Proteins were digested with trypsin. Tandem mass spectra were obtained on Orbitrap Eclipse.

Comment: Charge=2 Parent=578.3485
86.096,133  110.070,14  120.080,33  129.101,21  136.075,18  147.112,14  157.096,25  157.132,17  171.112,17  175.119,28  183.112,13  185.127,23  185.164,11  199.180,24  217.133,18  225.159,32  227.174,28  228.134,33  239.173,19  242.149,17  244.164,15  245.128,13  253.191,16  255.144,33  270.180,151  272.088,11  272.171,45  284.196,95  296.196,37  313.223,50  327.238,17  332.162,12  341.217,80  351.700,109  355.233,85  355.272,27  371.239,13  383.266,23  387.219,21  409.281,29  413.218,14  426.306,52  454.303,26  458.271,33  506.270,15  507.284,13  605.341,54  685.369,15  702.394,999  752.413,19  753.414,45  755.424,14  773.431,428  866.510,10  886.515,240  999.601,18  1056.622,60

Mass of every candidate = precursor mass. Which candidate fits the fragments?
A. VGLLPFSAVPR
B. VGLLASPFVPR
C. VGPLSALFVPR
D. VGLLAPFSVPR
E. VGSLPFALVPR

Final answer: D, VGLLAPFSVPR.

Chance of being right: 99%
Fragment annotation: y1 (175.12); y2 (272.17); y3 (371.24); y4 (458.27); y5 (605.34); y6 (702.39); y6 2+ (351.70); y7 (773.43); y7 2+ (387.22); y8 (886.52); y9 (999.60); y10 (1056.62); b2 (157.10); b3 (270.18); b4 (383.27); b5 (454.30); y2-NH3 (255.14); y6-NH3 (685.37); y7-H2O (755.42); b9-H2O (866.51); a2 (129.10); a4 (355.27); a5 (426.31); int LA-CO (157.13); int GL (171.11); int LA (185.13); int LL-CO (199.18); int PF-CO (217.13); int LL (227.17); int PF (245.13); int GLL (284.20); int PFS (332.16); int GLLA (355.23); imm L/I (86.10); imm F (120.08)